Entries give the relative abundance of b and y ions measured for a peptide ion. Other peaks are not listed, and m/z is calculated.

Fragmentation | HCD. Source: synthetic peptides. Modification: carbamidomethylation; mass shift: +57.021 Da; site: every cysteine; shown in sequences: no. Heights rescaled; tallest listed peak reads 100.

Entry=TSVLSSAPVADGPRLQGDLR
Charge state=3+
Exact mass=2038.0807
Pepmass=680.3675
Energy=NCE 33
mass/charge    Rel. Int.      Annotation
--------------------------------------------
175.119        15             y1
189.087        22             b2
288.155        24             b3
288.203        100            y2
351.201        2              y6 2+
401.239        5              b4
477.778        2              y8 2+
488.271        2              b5
506.288        74             y9 2+
563.802        1              y10 2+
588.310        3              y5
599.320        4              y11 2+
648.855        3              y12 2+
697.381        40             y13 2+
701.394        3              y6
726.396        2              b15 2+
732.900        15             y14 2+
776.416        34             y15 2+
819.932        73             y16 2+
876.474        44             y17 2+
926.008        7              y18 2+
1011.569       3              y9

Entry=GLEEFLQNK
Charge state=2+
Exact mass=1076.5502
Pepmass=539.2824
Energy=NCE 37
mass/charge    Rel. Int.      Annotation
--------------------------------------------
147.113        48             y1
171.113        100            b2
261.156        86             y2
300.155        14             b3
325.187        10             y5 2+
389.214        61             y3
429.198        12             b4
502.298        61             y4
649.367        49             y5
778.409        33             y6
907.452        41             y7

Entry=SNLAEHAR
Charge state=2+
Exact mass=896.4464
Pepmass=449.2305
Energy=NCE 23
mass/charge    Rel. Int.      Annotation
--------------------------------------------
175.119        6              y1
202.082        81             b2
246.156        6              y2
315.166        48             b3
348.693        46             y6 2+
383.215        22             y3
386.203        6              b4
405.714        29             y7 2+
512.258        53             y4
583.295        100            y5
696.379        51             y6

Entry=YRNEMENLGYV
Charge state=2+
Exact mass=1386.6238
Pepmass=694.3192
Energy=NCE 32
mass/charge    Rel. Int.      Annotation
--------------------------------------------
118.086        10             y1
281.150        31             y2
412.174        3              b6 2+
451.255        4              y4
554.248        5              b9 2+
563.257        9              b4
823.340        17             b6
937.383        52             b7
1050.467       18             b8
1107.489       100            b9
1270.552       6              b10

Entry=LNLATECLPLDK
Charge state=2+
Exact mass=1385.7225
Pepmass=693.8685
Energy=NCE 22
mass/charge    Rel. Int.      Annotation
--------------------------------------------
147.113        7              y1
228.134        100            b2
262.140        10             y2
341.218        60             b3
375.224        4              y3
412.255        34             b4
472.277        78             y4
488.244        4              y8 2+
513.303        8              b5
523.763        2              y9 2+
580.305        29             y10 2+
585.361        11             y5
637.326        10             y11 2+
642.346        7              b6
745.391        25             y6
802.376        5              b7
874.434        40             y7
915.460        16             b8
975.482        93             y8
1012.513       1              b9
1046.519       72             y9
1125.597       2              b10
1159.603       40             y10
1240.624       3              b11
1273.646       3              y11

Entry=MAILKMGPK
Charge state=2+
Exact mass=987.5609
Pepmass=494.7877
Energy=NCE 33
mass/charge    Rel. Int.      Annotation
--------------------------------------------
147.113        66             y1
203.085        59             b2
244.166        14             y2
301.187        22             y3
316.169        25             b3
337.207        4              y6 2+
393.749        26             y7 2+
429.267        28             y8 2+
432.228        29             y4
557.348        5              b5
560.323        43             y5
673.407        100            y6
745.410        11             b7
786.491        65             y7
857.528        48             y8

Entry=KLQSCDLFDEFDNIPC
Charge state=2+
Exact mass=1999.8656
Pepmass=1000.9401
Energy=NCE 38
mass/charge    Rel. Int.      Annotation
--------------------------------------------
179.048        41             y1
242.186        1              b2
276.101        100            y2
370.245        4              b3
457.277        1              b4
617.308        1              b5
732.334        6              b6
845.419        6              b7
992.487        3              b8
1107.514       5              b9
1236.557       2              b10
1383.625       1              b11
1498.652       1              b12
1612.695       1              b13

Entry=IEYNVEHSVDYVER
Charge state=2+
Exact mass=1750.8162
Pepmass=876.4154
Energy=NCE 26
mass/charge    Rel. Int.      Annotation
--------------------------------------------
175.119        12             y1
243.134        19             b2
304.162        6              y2
406.197        3              b3
502.743        5              y8 2+
520.240        10             b4
566.293        41             y4
616.799        8              y10 2+
619.309        12             b5
673.820        16             y11 2+
681.320        12             y5
748.351        7              b6
755.352        100            y12 2+
780.389        7              y6
789.360        15             b13 2+
819.873        24             y13 2+
867.421        67             y7
885.410        19             b7
972.442        5              b8
1004.480       45             y8
1133.522       57             y9
1186.537       26             b10
1232.591       14             y10
1346.634       6              y11
1349.601       8              b11
1448.669       4              b12
1509.697       9              y12
1577.712       7              b13

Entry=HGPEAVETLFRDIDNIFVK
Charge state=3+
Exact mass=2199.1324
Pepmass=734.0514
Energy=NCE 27
mass/charge    Rel. Int.      Annotation
--------------------------------------------
147.113        27             y1
195.088        46             b2
246.181        22             y2
393.250        11             y3
620.377        12             y5
720.331        10             b7
790.889        28             b14 2+
805.433        35             y13 2+
847.910        45             b15 2+
904.452        75             b16 2+
977.987        67             b17 2+
1003.533       100            y17 2+
1027.521       33             b18 2+
1032.044       84             y18 2+

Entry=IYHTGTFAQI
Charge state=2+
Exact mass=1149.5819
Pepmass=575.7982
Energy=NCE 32
mass/charge    Rel. Int.      Annotation
--------------------------------------------
132.102        55             y1
260.160        23             y2
331.198        5              y3
410.703        8              b7 2+
414.214        52             b3
446.222        7              b8 2+
515.261        25             b4
519.256        10             y9 2+
572.283        12             b5
673.330        59             b6
820.399        92             b7
874.442        12             y8
891.436        100            b8
1019.495       36             b9

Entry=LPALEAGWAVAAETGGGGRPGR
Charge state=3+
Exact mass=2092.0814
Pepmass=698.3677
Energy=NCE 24
mass/charge    Rel. Int.      Annotation
--------------------------------------------
211.144        55             b2
282.181        46             b3
395.265        18             b4
524.308        20             b5
543.276        17             y12 2+
592.810        15             y13 2+
628.329        23             y14 2+
721.368        34             y15 2+
749.879        99             y16 2+
785.398        100            y17 2+
849.919        97             y18 2+
906.461        62             y19 2+
941.980        99             y20 2+
990.506        65             y21 2+

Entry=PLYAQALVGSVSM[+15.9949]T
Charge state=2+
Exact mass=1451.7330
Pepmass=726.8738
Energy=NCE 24
mass/charge    Rel. Int.      Annotation
--------------------------------------------
120.066        4              y1
211.144        14             b2
267.101        52             y2
354.133        100            y3
374.207        18             b3
445.245        16             b4
453.201        15             y4
540.233        10             y5
573.303        35             b5
597.255        84             y6
644.340        50             b6
696.323        58             y7
757.424        81             b7
809.407        11             y8
856.493        94             b8
880.444        5              y9
913.514        17             b9
1000.546       15             b10
1008.503       3              y10
1079.540       3              y11
1099.615       6              b11
1186.647       9              b12